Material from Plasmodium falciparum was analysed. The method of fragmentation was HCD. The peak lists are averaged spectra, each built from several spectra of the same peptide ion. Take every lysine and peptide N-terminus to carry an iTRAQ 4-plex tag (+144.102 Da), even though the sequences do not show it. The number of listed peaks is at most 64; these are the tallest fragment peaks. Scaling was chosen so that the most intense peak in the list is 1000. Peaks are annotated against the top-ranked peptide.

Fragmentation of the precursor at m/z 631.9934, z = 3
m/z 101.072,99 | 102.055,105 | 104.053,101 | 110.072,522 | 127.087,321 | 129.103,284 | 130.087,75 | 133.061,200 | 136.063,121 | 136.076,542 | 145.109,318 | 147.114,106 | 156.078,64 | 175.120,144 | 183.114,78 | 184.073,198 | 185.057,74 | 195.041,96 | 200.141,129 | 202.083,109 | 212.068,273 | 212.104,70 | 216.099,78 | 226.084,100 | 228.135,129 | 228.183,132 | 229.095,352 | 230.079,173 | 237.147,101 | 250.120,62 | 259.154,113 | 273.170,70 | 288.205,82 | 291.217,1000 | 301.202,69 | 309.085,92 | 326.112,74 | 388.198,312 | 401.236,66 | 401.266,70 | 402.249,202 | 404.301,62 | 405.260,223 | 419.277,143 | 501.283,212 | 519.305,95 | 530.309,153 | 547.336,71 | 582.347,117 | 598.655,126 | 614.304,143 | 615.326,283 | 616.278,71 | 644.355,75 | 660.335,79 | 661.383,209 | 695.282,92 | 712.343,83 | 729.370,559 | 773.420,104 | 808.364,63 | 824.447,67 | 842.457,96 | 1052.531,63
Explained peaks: y1 (291.217), y2 (419.277), y3 (547.336), y4 (661.383), y5 (824.447), y7 (1052.531), b1 (273.170), b2 (388.198), b3 (501.283), b4 (615.326), b5 (729.370), b6 (842.457), y2-H2O (401.266), y2-NH3 (402.249), y3-NH3 (530.309), y4-NH3 (644.355), b5-NH3 (712.343), imm Q (101.072), imm Y (136.076), whole tag (145.109)
ID: QDINNINNYNQQK
Assignment confidence: 99%
Modifications: only the fixed ones
Formula: C74[13C]6H128N24[15N]2O27
Calculated monoisotopic mass: 1892.9584 Da
Intensity explained: 44%
Order taken from the database: none